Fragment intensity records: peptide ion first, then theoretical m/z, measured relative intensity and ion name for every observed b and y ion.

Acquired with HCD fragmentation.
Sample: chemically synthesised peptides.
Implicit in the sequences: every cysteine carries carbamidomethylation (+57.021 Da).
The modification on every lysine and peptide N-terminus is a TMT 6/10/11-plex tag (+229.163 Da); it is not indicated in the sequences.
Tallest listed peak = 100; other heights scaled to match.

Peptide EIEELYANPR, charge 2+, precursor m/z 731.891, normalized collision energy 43
175.119; 38 (y1)
272.172; 71 (y2)
359.213; 100 (b1)
386.215; 10 (y3)
457.252; 11 (y4)
472.297; 26 (b2)
601.339; 38 (b3)
620.315; 9 (y5)
730.382; 85 (b4)
733.399; 16 (y6)
843.466; 46 (b5)
862.442; 10 (y7)
991.484; 7 (y8)
1006.529; 10 (b6)
1077.567; 3 (b7)
1104.568; 9 (y9)
1191.609; 1 (b8)

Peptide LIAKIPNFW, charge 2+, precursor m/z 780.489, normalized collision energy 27
205.097; 1 (y1)
343.254; 34 (b1)
352.166; 6 (y2)
442.820; 14 (b4(2+))
456.338; 26 (b2)
499.362; 83 (b5(2+))
527.375; 13 (b3)
547.889; 3 (b6(2+))
563.261; 47 (y4)
604.910; 45 (b7(2+))
609.366; 1 (y8(2+))
676.345; 9 (y5)
678.444; 100 (b8(2+))
884.633; 24 (b4)
997.717; 60 (b5)
1033.603; 13 (y6)
1104.640; 27 (y7)
1208.813; 3 (b7)
1217.724; 30 (y8)

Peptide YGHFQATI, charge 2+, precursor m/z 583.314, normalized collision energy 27
132.102; 1 (y1)
233.150; 7 (y2)
304.187; 2 (y3)
367.695; 11 (b4(2+))
393.234; 1 (b1)
431.724; 93 (b5(2+))
450.255; 1 (b2)
467.243; 100 (b6(2+))
517.766; 51 (b7(2+))
579.314; 2 (y5)
587.314; 19 (b3)
734.382; 14 (b4)
862.441; 6 (b5)
933.478; 3 (b6)

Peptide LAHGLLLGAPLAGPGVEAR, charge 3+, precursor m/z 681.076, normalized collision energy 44
175.119; 9 (y1)
246.156; 13 (y2)
276.179; 52 (b3(2+))
304.690; 100 (b4(2+))
314.674; 1 (y6(2+))
343.254; 9 (b1)
361.232; 38 (b5(2+))
375.199; 2 (y3)
414.291; 28 (b2)
417.774; 11 (b6(2+))
502.826; 3 (b8(2+))
531.289; 3 (y5)
551.350; 10 (b3)
608.372; 33 (b4)
628.341; 8 (y6)
685.363; 14 (y7)
721.456; 16 (b5)
756.400; 19 (y8)
834.540; 6 (b6)
869.484; 8 (y9)
947.624; 2 (b7)
966.537; 22 (y10)
1004.645; 3 (b8)
1037.574; 2 (y11)
1094.595; 8 (y12)
1207.679; 3 (y13)

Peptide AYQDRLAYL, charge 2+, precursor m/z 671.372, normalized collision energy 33
132.102; 5 (y1)
295.165; 49 (y2)
301.207; 51 (b1)
432.232; 60 (b5(2+))
464.271; 33 (b2)
488.774; 14 (b6(2+))
524.293; 45 (b7(2+))
592.329; 70 (b3)
605.825; 62 (b8(2+))
635.388; 100 (y5)
707.356; 92 (b4)
750.414; 6 (y6)
878.473; 10 (y7)
1041.536; 28 (y8)
1047.578; 3 (b7)

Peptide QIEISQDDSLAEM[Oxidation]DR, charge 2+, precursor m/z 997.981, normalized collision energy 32
175.119; 67 (y1)
290.146; 9 (y2)
358.229; 100 (b1)
437.181; 10 (y3)
471.313; 49 (b2)
566.224; 3 (y4)
600.355; 93 (b3)
637.261; 4 (y5)
713.440; 53 (b4)
750.345; 2 (y6)
800.472; 17 (b5)
819.370; 2 (y14(2+))
837.377; 29 (y7)
928.530; 10 (b6)
952.404; 16 (y8)
1043.557; 34 (b7)
1067.431; 4 (y9)
1158.584; 46 (b8)
1195.490; 3 (y10)
1245.616; 11 (b9)
1282.522; 13 (y11)
1358.700; 11 (b10)
1395.606; 6 (y12)
1429.737; 9 (b11)
1524.648; 6 (y13)
1558.780; 9 (b12)
1637.732; 5 (y14)
1820.842; 2 (b14)

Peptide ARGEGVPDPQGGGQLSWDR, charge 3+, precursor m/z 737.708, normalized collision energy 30
175.119; 5 (y1)
322.190; 2 (b4(2+))
350.701; 1 (b5(2+))
400.235; 5 (b6(2+))
448.761; 2 (b7(2+))
506.275; 100 (b8(2+))
554.801; 2 (b9(2+))
600.791; 12 (y11(2+))
618.830; 6 (b10(2+))
647.341; 2 (b11(2+))
675.852; 1 (b12(2+))
676.341; 2 (y5)
706.831; 3 (y13(2+))
768.392; 2 (b14(2+))
799.462; 8 (b6)
824.934; 1 (b15(2+))
861.421; 1 (y7)
918.443; 3 (y8)
975.464; 12 (y9)
1011.542; 11 (b8)
1019.003; 3 (b18(2+))
1103.523; 2 (y10)
1200.576; 42 (y11)
1412.655; 1 (y13)

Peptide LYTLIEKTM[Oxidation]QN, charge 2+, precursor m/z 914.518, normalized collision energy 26
343.254; 45 (b1)
506.318; 29 (b2)
607.365; 26 (b3)
660.421; 24 (b7(2+))
710.944; 24 (b8(2+))
720.449; 39 (b4)
784.462; 26 (b9(2+))
833.533; 42 (b5)
848.491; 100 (b10(2+))
866.460; 26 (y5)
962.576; 42 (b6)
995.503; 39 (y6)
1108.587; 37 (y7)
1221.671; 21 (y8)
1319.834; 13 (b7)
1322.719; 26 (y9)
1420.882; 11 (b8)
1485.782; 42 (y10)

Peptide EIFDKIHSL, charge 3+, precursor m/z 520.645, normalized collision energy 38
110.071; 56 (immonium H)
132.102; 3 (y1)
219.134; 7 (y2)
356.193; 8 (y3)
359.213; 6 (b1)
471.285; 2 (y6(2+))
472.297; 10 (b2)
546.329; 100 (b5(2+))
602.871; 83 (b6(2+))
619.365; 3 (b3)
671.400; 6 (b7(2+))
734.392; 17 (b4)

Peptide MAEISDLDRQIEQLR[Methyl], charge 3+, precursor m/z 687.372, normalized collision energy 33
189.135; 28 (y1)
302.219; 2 (y2)
361.211; 7 (b1)
430.277; 11 (y3)
432.248; 4 (b2)
478.785; 46 (y7(2+))
559.320; 8 (y4)
561.290; 18 (b3)
592.841; 100 (y9(2+))
630.826; 12 (b9(2+))
650.354; 4 (y10(2+))
672.404; 12 (y5)
674.374; 10 (b4)
693.870; 4 (y11(2+))
694.856; 8 (b10(2+))
750.412; 14 (y12(2+))
751.398; 11 (b11(2+))
761.406; 3 (b5)
800.462; 9 (y6)
815.919; 18 (b12(2+))
850.452; 12 (y14(2+))
876.433; 36 (b6)
879.948; 21 (b13(2+))
936.490; 14 (b14(2+))
989.518; 3 (b7)
1104.544; 11 (b8)